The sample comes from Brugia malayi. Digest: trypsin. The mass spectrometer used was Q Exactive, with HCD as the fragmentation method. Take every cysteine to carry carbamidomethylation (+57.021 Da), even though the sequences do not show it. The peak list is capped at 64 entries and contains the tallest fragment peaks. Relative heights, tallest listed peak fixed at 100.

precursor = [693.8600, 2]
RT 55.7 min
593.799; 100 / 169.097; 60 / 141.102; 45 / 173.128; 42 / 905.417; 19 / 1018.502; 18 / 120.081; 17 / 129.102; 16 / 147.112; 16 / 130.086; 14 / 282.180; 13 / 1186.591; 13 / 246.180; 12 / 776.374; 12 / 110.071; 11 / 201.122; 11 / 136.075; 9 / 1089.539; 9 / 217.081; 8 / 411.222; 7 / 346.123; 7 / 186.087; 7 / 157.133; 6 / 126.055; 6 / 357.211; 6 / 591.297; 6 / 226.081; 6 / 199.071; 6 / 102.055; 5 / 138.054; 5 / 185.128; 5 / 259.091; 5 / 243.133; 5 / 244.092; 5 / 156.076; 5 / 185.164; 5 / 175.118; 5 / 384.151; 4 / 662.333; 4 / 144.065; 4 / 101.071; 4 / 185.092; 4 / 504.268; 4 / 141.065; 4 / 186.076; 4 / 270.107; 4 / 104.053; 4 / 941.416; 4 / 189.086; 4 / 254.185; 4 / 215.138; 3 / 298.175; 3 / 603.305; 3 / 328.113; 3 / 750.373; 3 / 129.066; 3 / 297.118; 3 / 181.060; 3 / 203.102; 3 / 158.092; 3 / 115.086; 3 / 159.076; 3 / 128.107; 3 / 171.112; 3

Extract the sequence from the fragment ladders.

Precursor record: m/z 693.8600 | charge 2+ | neutral mass 1385.705 Da.

With water plus a proton (19.018) as the starting point, the y ladder from the C-terminus reads:
y1 147.112: +128.094 = K
y2 246.180: +99.068 = V
y4 504.268: +258.088 = a mass that would fit E + E
y5 591.297: +87.029 = S
y6 662.333: +71.036 = A
y7 776.374: +114.041 = N
y8 905.417: +129.043 = E
y9 1018.502: +113.085 = L/I
y10 1089.539: +71.037 = A
y11 1186.591: +97.052 = P
From the final y ion to the whole peptide (MH+): 200.12 = tentatively L/I + S, or T + V, order unknown

We read the b series from the N-terminus, starting from a proton (1.007):
b2 201.122: +200.115 = tentatively L/I + S, or T + V, order unknown
b3 298.175: +97.053 = P

These steps get as far as (200.115 Da)PALENAS(258.088 Da)VK, leaving the gaps open. L is written for L/I.

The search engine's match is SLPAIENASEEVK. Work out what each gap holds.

200.115: SL, 200.116 by calculation
258.088: EE, 258.085 by calculation
Total: 1385.704 Da calculated, 1385.705 Da from the precursor.

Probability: 0.99
Peak identities: 102.055 [E immonium] | 129.102 [y1-18] | 130.086 [y1-17] | 141.065 [int. AS-18] | 141.102 [int. PA-28] | 147.112 [y1] | 157.133 [int. AI-28] | 158.092 [int. NA-28] | 159.076 [int. AS] | 169.097 [int. PA] | 173.128 [a2] | 185.128 [int. AI] | 186.087 [int. NA] | 189.086 [int. SE-28] | 199.071 [int. SE-18] | 201.122 [b2] | 215.138 [int. IE-28] | 217.081 [int. SE] | 226.081 [int. EN-18] | 243.133 [int. IE] | 244.092 [int. EN] | 246.180 [y2] | 259.091 [int. EE] | 282.180 [int. LPA] | 298.175 [b3] | 328.113 [int. SEE-18] | 346.123 [int. SEE] | 357.211 [y3-18] | 411.222 [int. PAIE] | 504.268 [y4] | 591.297 [y5] | 593.799 [y11^2] | 662.333 [y6] | 776.374 [y7] | 905.417 [y8] | 1018.502 [y9] | 1089.539 [y10] | 1186.591 [y11]